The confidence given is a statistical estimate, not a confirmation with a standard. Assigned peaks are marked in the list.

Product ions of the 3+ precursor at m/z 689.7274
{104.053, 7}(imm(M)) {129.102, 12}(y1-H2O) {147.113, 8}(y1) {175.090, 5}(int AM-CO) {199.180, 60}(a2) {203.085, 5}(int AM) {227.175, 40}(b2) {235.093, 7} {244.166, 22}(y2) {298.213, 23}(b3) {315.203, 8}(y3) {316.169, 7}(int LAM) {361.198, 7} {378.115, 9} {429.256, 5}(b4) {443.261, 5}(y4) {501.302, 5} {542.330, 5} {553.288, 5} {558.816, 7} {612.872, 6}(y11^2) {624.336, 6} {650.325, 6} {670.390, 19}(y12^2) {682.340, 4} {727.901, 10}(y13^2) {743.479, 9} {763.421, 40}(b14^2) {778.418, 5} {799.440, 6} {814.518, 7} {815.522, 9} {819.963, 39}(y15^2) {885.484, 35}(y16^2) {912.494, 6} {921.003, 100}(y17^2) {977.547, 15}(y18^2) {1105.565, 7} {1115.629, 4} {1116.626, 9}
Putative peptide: LLAMLADDRLGVEKVQAPK (prob. 0.99)
Theoretical neutral mass: 2066.1558 Da
Matched intensity: 80%
Cleavages seen: 12 of 18
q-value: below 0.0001
Protein: Arginine--tRNA ligase (argS, B2UPU8)
Protein positions: 98-116
Neutral mass: 2066.160 Da
Order not fixed by the main ion series: L5-A6, R9-K14
Likely also present: MMDWAGVKGLAAK (2+), giving b3 378.115, y8 743.479, y9 814.518, y11 1115.629

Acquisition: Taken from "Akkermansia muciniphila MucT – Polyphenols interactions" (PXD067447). The sample was sourced from Akkermansia muciniphila ATCC BAA-835. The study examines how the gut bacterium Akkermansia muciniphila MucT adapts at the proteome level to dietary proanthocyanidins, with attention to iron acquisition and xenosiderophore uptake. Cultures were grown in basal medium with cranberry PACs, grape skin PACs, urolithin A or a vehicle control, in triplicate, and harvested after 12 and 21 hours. Recorded for this sample: strain: MucT (ATCC BAA-835); material: cells; medium: basal medium; treatment: vehicle control; time: 12 h. Digest: trypsin. Fragmentation: HCD; instrument: Orbitrap Exploris 480.